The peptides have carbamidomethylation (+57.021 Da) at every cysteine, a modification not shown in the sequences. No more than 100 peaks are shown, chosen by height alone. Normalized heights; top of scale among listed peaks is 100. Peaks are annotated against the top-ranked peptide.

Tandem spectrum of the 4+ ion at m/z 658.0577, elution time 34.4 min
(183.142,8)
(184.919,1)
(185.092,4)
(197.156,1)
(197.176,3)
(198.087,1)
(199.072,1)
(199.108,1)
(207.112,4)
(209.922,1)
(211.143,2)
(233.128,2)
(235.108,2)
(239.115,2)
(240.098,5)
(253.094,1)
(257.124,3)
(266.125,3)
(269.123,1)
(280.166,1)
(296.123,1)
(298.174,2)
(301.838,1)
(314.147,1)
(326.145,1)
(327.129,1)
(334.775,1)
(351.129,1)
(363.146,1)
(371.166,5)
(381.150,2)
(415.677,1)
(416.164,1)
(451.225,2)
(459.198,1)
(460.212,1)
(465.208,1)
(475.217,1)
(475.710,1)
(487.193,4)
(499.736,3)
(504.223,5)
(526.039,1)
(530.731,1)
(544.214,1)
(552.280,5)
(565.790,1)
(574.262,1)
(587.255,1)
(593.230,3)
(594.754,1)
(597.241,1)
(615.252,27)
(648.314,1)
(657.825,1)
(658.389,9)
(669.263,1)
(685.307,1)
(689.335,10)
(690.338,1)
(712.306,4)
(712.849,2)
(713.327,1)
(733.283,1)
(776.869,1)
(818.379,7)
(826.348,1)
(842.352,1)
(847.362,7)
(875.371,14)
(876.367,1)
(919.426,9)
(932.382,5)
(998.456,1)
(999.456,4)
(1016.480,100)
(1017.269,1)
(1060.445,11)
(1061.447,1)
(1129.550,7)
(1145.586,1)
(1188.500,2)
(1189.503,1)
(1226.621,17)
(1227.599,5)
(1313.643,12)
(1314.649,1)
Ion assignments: SP internal (185.092), PT internal (199.108), a(2) (207.112), PL internal (211.143), b(2) (235.108), HT internal (239.115), DH internal (253.094), QQ internal (257.124), HQ internal (266.125), SPL-H2O internal (280.166), SPL internal (298.174), GQQ internal (314.147), DHQ internal (381.150), y(3) (451.225), a(4) (459.198), y(7)++ (460.212), PTEH internal (465.208), b(4) (487.193), y(8)-H2O++ (499.736), b(9)++ (530.731), YDHQ internal (544.214), y(4) (552.280), PYGQQ internal (574.262), a(5) (587.255), b(10)++ (594.754), b(5)-H2O (597.241), b(5) (615.252), y(11)-H2O++ (648.314), y(5) (689.335), y(5) isotope (690.338), b(6) (712.306), y(12)-NH3++ (712.849), PTEHTF internal (713.327), y(13)-NH3++ (776.869), y(6) (818.379), b(7) (875.371), b(7) isotope (876.367), y(7) (919.426), b(8) (932.382), y(8)-H2O (998.456), y(8)-NH3 (999.456), y(8) (1016.480), b(9) (1060.445), b(9) isotope (1061.447), y(9) (1129.550), b(10) (1188.500), b(10) isotope (1189.503), y(10) (1226.621), y(11) (1313.643), y(11) isotope (1314.649)
Match: AYDHQPYGQQQSPLPTEHTFER 99%
Mods: none
Chemical formula: C116H165N33O38
Mass error: +0.9 ppm
Cleavages seen: 17 of 21
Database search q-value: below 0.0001
Species: Sordaria macrospora
Precursor neutral mass: 2628.202 Da
Residues the ladder does not order: A1-Y2, D3-H4, F20-R22

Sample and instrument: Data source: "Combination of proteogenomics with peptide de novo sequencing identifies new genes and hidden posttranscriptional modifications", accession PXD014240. Derived from Sordaria macrospora. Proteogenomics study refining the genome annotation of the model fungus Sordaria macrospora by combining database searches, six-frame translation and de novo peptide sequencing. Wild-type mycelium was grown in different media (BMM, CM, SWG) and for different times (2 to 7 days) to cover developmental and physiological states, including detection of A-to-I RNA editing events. The sample: strain: R19027 (wild type); genotype: wild type; genome: PRJNA391581; material: mycelium; time: 7 days; medium: BMM liquid medium; method: trypsin digestion, pH 8. Enzymatic digestion was performed using trypsin.